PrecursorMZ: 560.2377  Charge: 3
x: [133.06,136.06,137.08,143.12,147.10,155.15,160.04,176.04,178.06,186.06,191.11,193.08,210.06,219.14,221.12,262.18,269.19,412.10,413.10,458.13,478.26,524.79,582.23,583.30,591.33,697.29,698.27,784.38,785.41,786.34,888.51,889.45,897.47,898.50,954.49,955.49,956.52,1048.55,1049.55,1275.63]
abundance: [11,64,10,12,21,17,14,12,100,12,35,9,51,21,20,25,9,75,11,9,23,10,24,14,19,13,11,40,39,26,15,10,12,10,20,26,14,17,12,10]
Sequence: M[+15.9949]ANAGAVC[+57.0215]C[+57.0215]HLSEDK
Conf.: secure, 99%
Formula: C65H107N21O25S3; Calculated mass: 1677.6909 Da; Precursor error: +0.2 ppm; Share of listed intensity explained: 24%
Marked peaks: y1+ 147.10, a2+ 191.11, b2+ 219.14, y2+ 262.18, y4+ 478.26, y8++ 524.79, y5+ 591.33, y7+ 888.51, y7+ isotope 889.45, y8+ 1048.55, y8+ isotope 1049.55, y11+ 1275.63

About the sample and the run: The digest was prepared with trypsin. The spectra were recorded with HCD fragmentation. The fragment scans are low resolution (about ±0.5 m/z).